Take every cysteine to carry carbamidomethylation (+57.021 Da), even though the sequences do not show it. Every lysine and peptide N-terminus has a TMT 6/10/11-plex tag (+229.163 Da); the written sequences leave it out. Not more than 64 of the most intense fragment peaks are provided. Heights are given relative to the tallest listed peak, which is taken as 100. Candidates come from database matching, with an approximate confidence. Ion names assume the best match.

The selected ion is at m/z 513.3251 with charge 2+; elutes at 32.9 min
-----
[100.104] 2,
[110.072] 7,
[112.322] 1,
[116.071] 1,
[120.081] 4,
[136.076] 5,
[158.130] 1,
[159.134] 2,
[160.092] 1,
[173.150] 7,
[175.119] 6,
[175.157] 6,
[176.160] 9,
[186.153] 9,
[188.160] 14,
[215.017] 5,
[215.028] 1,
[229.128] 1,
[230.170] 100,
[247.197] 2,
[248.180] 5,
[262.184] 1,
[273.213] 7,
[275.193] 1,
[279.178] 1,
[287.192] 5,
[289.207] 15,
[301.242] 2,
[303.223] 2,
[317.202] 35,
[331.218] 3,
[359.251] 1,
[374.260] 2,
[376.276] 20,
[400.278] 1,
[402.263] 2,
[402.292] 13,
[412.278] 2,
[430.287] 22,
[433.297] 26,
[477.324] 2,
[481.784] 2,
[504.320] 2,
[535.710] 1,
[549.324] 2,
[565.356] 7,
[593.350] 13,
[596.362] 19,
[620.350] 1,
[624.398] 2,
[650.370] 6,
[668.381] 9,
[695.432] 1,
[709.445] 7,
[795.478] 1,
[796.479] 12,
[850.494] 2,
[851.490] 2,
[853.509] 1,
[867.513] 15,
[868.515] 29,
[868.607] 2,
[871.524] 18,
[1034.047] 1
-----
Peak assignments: y1 +R 175.119 | y2 +R 331.218 | y3 +A 402.263 | y5 +PP 596.362 | y6 +L 709.445 | b1 +S 317.202 | b2 +L 430.287 | b4 +PP 624.398 | b5 +A 695.432 | b2-H2O 412.278 | a1 289.207 | a2 402.292 | prec-H2O++ 504.320 | tag ion 230.170
Best hit: SLPPARR - secure
Modified residues: only the fixed ones
Calculated monoisotopic mass: 1024.6345 Da
Precursor error: +1.2 ppm
Bond coverage: 5 of 6
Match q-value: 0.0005
Protein match: Chromatin remodeling regulator CECR2 (Cecr2, E9Q2Z1)
Position in protein: 576-582
Measured neutral mass: 1024.636 Da

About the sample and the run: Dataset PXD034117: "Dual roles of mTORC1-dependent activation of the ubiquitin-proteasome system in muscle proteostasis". The specimen is from Mus musculus. Recorded for this sample: material: skeletal muscle. Digestion of the proteins employed trypsin. Measurements were performed with Q Exactive HF as the instrument.